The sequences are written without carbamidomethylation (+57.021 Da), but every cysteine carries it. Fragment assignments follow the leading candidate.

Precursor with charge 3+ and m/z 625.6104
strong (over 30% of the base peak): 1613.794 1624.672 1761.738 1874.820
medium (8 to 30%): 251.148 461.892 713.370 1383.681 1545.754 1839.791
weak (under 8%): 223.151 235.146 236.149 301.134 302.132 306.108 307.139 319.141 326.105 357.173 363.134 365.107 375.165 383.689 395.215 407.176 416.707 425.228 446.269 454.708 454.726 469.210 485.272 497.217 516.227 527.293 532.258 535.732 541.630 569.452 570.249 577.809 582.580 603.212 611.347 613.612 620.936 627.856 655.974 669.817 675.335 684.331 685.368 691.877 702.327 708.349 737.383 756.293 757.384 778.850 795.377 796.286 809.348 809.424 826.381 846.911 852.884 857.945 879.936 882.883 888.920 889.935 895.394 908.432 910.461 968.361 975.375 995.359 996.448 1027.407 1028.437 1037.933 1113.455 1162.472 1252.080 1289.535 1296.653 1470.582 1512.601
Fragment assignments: y2 +YH (319.141), y7 (796.286), y9 +TA (968.361), y11 +HG (1162.472), y14^2 +EGY (756.293), y15 +L (1624.672), y16 +H (1761.738), b2 +LH (251.148), b6 (713.370), b13^2 (669.817), b15^2 +MS (778.850), b7-18^2 (416.707), a2 (223.151), a6 (685.368), parent (1874.820)
First choice: LHLEGYHGTAGDSMSYH
Estimated confidence: good, 90%
Chemical formula: C81H115N23O27S; Share of listed intensity explained: 44%; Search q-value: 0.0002; Protein match: Tenascin-X (TNXB, P22105); Residues: 4147-4163; Observed mass: 1873.809 Da; Specificity: one end was not made by the enzyme

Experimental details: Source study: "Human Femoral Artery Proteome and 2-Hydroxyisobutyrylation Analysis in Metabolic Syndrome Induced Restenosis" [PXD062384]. The sample was taken from Homo sapiens. Enzyme: trypsin. Tandem mass spectra were obtained on timsTOF Pro. Fragment m/z values are singly charged equivalents where a charge could be assigned, and as recorded otherwise.